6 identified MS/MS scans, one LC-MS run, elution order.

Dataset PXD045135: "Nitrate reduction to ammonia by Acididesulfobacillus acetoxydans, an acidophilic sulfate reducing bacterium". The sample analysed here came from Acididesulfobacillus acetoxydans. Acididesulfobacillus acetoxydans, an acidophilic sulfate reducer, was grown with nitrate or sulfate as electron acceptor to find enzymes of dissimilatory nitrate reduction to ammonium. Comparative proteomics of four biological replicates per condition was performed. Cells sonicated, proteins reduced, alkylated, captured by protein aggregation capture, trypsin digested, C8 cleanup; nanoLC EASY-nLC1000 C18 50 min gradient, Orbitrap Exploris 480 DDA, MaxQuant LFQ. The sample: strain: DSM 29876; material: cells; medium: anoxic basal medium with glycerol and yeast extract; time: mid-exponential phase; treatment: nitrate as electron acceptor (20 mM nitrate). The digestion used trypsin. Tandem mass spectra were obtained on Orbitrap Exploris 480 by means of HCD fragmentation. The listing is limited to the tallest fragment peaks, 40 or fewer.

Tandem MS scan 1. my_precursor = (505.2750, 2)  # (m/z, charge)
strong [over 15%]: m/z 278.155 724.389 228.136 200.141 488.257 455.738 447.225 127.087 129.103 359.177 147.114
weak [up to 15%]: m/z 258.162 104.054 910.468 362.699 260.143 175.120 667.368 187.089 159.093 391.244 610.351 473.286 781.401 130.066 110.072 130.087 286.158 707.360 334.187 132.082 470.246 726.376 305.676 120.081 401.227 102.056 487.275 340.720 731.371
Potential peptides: {"VWGGHNLAR": "firm, 99%"}
PTMs: none | Chemical formula: C45H68N16O11 | Theoretical neutral mass: 1008.5253 Da | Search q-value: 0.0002 | Protein's organism: Acididesulfobacillus acetoxydans | Measured neutral mass: 1008.535 Da
Explained peaks:
175.120 → y1+
473.286 → y4+
610.351 → y5+
305.676 → y5++
667.368 → y6+
334.187 → y6++
724.389 → y7+
362.699 → y7++
910.468 → y8+
455.738 → y8++
286.158 → b2+
707.360 → y7-NH3+
447.225 → y8-NH3++
258.162 → a2+
110.072 → imm. H
159.093 → imm. W

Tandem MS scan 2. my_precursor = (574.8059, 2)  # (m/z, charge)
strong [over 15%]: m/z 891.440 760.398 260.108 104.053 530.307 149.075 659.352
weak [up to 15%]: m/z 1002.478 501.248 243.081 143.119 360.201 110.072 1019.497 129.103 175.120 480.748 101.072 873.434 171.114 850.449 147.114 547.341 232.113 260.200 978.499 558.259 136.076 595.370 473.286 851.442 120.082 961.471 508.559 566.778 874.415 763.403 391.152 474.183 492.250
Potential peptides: {"AVQSGDTMVLK": "firm, 99%"}
PTMs: none | Chemical formula: C48H85N13O17S | Theoretical neutral mass: 1147.5907 Da | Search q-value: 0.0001 | Protein's organism: Acididesulfobacillus acetoxydans | Measured neutral mass: 1147.597 Da
Explained peaks:
147.114 → y1+
260.200 → y2+
763.403 → y7+
850.449 → y8+
978.499 → y9+
171.114 → b2+
558.259 → b6+
1002.478 → b10+
129.103 → y1-H2O+
473.286 → y4-NH3+
961.471 → y9-NH3+
480.748 → y9-H2O++
143.119 → a2+
101.072 → imm. Q
104.053 → imm. M
Another precursor seems to contribute: MQMTEGIANR (2+), giving y1+ 175.120, b2+ 260.108, y3+ 360.201, b3+ 391.152, y5+ 530.307, y6+ 659.352, y7+ 760.398, y8+ 891.440, y9+ 1019.497

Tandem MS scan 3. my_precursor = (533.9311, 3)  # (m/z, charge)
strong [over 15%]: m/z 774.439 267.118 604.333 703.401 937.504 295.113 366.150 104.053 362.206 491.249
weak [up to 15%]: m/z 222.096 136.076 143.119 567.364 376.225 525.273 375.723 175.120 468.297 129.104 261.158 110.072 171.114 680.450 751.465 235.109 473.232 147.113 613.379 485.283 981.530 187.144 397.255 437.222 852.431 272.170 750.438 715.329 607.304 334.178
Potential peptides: {"VAGDEM(ox)DDAIVAHIK": "good, 90%"}
PTMs: oxidation on M6 | Chemical formula: C67H110N18O25S | Theoretical neutral mass: 1598.7610 Da | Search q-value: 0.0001 | Protein's organism: Acididesulfobacillus acetoxydans | Measured neutral mass: 1598.771 Da
Explained peaks:
147.113 → y1+
397.255 → y3+
468.297 → y4+
567.364 → y5+
680.450 → y6+
981.530 → y9+
715.329 → y13++
171.114 → b2+
129.104 → y1-H2O+
143.119 → a2+
104.053 → imm. M
110.072 → imm. H
Another precursor seems to contribute: MYAVIETGGK (2+), giving y3+ 261.158, b2+ 295.113, y4+ 362.206, b3+ 366.150, y5+ 491.249, y6+ 604.333, y7+ 703.401, y8+ 774.439, y9+ 937.504

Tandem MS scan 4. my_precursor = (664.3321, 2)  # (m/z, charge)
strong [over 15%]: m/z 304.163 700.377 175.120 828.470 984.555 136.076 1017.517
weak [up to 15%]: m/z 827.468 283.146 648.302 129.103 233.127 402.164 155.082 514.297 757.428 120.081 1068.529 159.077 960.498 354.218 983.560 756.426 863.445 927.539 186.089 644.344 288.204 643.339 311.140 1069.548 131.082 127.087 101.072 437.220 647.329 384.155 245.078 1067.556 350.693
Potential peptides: {"YFGPYPNATAAR": "good, 90%"}
PTMs: none | Chemical formula: C62H86N16O17 | Theoretical neutral mass: 1326.6357 Da | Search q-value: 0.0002 | Protein's organism: Acididesulfobacillus acetoxydans | Measured neutral mass: 1326.650 Da
Explained peaks:
175.120 → y1+
700.377 → y7+
350.693 → y7++
863.445 → y8+
960.498 → y9+
1017.517 → y10+
311.140 → b2+
283.146 → a2+
120.081 → imm. F
136.076 → imm. Y

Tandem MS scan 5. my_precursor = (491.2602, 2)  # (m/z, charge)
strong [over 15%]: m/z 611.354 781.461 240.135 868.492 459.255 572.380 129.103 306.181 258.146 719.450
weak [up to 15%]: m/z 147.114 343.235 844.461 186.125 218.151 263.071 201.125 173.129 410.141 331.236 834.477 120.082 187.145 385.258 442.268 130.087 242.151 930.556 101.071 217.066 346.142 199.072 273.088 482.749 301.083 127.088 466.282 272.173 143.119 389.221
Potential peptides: {"M(ox)DFLQLAK": "firm, 99%"}
PTMs: oxidation on M1 | Chemical formula: C44H72N10O13S | Theoretical neutral mass: 980.5001 Da | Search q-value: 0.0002 | Protein's organism: Acididesulfobacillus acetoxydans | Measured neutral mass: 980.506 Da
Explained peaks:
147.114 → y1+
218.151 → y2+
331.236 → y3+
572.380 → y5+
719.450 → y6+
834.477 → y7+
263.071 → b2+
410.141 → b3+
129.103 → y1-H2O+
130.087 → y1-NH3+
201.125 → y2-NH3+
442.268 → y4-NH3+
199.072 → b2-CH4SO+
346.142 → b3-CH4SO+
482.749 → p-NH3++
389.221 → FLQ internal
101.071 → imm. Q
120.082 → imm. F
Another precursor seems to contribute: LSGLPELPR (2+), giving b3+ 258.146, y2+ 272.173, y3+ 385.258, y5+ 611.354, y7+ 781.461, y8+ 868.492

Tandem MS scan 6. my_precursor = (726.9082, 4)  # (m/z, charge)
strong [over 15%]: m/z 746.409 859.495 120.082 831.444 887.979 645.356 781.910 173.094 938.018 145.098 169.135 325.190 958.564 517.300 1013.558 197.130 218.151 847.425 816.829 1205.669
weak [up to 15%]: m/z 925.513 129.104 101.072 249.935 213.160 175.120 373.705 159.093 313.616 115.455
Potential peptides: {"ATPVQGLNVFDILNHDVLVLTQEAVAK": "good, 90%"}
PTMs: none | Chemical formula: C131H214N34O40 | Theoretical neutral mass: 2903.5757 Da | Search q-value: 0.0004 | Protein's organism: Acididesulfobacillus acetoxydans | Measured neutral mass: 2903.604 Da
Explained peaks:
218.151 → y2+
517.300 → y5+
645.356 → y6+
746.409 → y7+
373.705 → y7++
859.495 → y8+
958.564 → y9+
173.094 → b2+
129.104 → y1-H2O+
145.098 → a2+
169.135 → PV-CO internal
197.130 → PV internal
213.160 → VL internal
325.190 → PVQ internal
101.072 → imm. Q
120.082 → imm. F